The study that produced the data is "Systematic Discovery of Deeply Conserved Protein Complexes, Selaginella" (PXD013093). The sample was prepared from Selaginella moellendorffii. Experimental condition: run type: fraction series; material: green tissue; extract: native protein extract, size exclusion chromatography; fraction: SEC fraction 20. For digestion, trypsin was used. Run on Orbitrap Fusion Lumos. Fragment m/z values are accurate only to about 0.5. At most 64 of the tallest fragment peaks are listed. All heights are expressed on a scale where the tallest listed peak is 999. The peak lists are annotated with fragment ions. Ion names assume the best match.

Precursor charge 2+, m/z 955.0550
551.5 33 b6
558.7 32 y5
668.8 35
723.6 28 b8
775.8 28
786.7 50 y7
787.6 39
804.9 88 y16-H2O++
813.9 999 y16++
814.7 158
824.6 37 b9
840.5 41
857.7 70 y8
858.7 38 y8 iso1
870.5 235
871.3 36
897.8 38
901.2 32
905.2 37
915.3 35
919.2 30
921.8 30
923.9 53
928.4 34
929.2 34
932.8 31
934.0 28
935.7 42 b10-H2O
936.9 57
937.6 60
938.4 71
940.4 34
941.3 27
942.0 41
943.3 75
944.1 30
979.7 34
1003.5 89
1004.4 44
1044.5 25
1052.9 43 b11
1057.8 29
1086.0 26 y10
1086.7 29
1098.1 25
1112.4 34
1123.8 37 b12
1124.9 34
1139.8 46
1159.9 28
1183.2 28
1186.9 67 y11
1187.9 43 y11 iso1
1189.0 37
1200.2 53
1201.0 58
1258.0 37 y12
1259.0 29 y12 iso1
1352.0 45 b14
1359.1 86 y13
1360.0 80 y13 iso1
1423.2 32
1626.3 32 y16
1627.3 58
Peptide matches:
* AVLPGITATEVADIANLLK (confidence 0.99)
Modified residues: none
Formula: C86H149N21O27
Calculated mass: 1908.0932 Da
Mass error: +1.2 ppm
Share of listed intensity explained: 49%
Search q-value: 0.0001
From protein: Uncharacterized protein (SELMODRAFT_182881, D8SUT8)